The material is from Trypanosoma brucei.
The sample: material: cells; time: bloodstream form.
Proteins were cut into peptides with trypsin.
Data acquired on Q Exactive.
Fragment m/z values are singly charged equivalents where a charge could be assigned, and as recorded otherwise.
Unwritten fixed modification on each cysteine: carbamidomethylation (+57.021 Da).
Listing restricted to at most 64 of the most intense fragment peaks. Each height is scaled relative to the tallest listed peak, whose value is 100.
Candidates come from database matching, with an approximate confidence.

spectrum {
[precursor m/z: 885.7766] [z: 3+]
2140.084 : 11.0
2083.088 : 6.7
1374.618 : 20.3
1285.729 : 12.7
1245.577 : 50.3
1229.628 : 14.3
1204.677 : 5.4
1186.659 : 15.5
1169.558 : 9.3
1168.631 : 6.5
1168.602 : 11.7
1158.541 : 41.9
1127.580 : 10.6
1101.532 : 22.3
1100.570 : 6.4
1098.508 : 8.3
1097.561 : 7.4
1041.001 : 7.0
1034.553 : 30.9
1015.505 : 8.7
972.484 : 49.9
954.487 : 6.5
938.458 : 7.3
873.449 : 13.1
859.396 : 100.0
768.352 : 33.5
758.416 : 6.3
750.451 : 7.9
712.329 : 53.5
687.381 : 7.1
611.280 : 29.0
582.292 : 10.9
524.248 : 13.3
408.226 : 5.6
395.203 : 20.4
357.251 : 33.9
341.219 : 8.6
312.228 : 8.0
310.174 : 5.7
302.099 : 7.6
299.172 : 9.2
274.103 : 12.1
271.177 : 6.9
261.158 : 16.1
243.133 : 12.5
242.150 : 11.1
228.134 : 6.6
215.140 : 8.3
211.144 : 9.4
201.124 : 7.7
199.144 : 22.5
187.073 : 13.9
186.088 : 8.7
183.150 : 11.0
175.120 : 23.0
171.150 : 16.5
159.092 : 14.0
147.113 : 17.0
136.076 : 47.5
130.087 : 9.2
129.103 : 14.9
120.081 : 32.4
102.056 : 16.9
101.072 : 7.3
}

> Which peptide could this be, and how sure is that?
VVLQGASLVDDALESGEIFTSEGYR - 99%

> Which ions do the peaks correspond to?
y1+ (175.120), y3+ (395.203), y4+ (524.248), y5+ (611.280), y6+ (712.329), y7+ (859.396), y8+ (972.484), y9+ (1101.532), y10+ (1158.541), y11+ (1245.577), y12+ (1374.618), b2+ (199.144), b3+ (312.228), b12+ (1168.631), b8-H2O+ (750.451), a2+ (171.150), QG internal (186.088), DA internal (187.073), SL internal (201.124), LE-CO internal (215.140), LQ internal (242.150), LE internal (243.133), ESG internal (274.103), LQG internal (299.172), DDA internal (302.099), VLQ internal (341.219), Imm-Q (101.072), Imm-E (102.056), Imm-F (120.081), Imm-Y (136.076)

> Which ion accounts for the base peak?
It is y7+ at m/z 859.396: the last 7 residues (FTSEGYR), charge 1+.

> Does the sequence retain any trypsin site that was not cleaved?
None were missed.